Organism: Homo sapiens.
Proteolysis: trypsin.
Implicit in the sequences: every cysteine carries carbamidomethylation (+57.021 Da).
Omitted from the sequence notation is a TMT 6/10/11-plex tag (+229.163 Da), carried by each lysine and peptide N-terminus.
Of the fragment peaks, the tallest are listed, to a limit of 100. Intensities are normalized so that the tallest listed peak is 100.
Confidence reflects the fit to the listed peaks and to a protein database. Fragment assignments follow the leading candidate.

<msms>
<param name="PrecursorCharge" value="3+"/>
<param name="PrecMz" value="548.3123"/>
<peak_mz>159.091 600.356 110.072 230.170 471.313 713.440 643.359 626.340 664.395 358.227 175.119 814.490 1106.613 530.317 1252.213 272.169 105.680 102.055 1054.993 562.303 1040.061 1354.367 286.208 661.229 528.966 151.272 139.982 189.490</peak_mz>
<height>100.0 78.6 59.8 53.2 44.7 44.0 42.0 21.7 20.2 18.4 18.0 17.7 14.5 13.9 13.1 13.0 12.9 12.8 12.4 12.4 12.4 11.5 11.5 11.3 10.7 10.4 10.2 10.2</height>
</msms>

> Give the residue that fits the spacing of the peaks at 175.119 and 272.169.
They sit 97.050 apart, and that matches proline (P) (residue mass 97.053).

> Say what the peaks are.
102.06 -> immonium E | 159.09 -> immonium W | 175.12 -> y(1) | 230.17 -> whole tag | 272.17 -> y(2) | 358.23 -> b(1) | 471.31 -> b(2) | 600.36 -> b(3) | 626.34 -> y(6)-NH3 | 643.36 -> y(6) | 713.44 -> b(4) | 814.49 -> b(5)

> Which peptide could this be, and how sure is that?
QLELTWAGSRPR
Match probability: 0.99
Alternative assignments: none close

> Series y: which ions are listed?
y1, y2 and y6.